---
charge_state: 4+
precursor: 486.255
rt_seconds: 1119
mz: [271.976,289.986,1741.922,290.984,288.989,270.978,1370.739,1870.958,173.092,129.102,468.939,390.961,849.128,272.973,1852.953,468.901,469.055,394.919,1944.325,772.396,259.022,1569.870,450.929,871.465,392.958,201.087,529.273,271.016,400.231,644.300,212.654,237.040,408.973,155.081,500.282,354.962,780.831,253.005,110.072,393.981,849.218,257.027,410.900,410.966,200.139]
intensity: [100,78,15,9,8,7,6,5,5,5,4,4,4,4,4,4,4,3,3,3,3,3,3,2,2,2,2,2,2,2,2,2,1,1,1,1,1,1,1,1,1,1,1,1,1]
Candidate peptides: {"AEGDAKGDKAKVKDEPQR": 0.99}
Modifications: none | Calculated monoisotopic mass: 1940.9916 Da | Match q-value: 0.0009 | Protein: Non-histone chromosomal protein HMG-17 (HMGN2, P05204) | Location: 6-23 | Precursor neutral mass: 1940.991 Da | Residues whose order the peaks leave open: G3-D4, A5-K6, G7-A10, P16-R18
Interpreted peaks: 1741.92 = y16 | 1370.74 = y12 | 1870.96 = y17 | 173.09 = a2 | 1852.95 = y17-H2O | 772.40 = y6 | 1569.87 = y14 | 871.47 = y7 | 201.09 = b2 | 529.27 = y4 | 400.23 = y3 | 644.30 = y5 | 500.28 = y8 2+

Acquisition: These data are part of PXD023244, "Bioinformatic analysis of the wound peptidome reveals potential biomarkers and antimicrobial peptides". The sample analysed here came from Homo sapiens. The sample: material: wound fluid; method: Q Exactive HF-X, label free, data-dependent acquisition. Measurement was carried out with no protease digestion.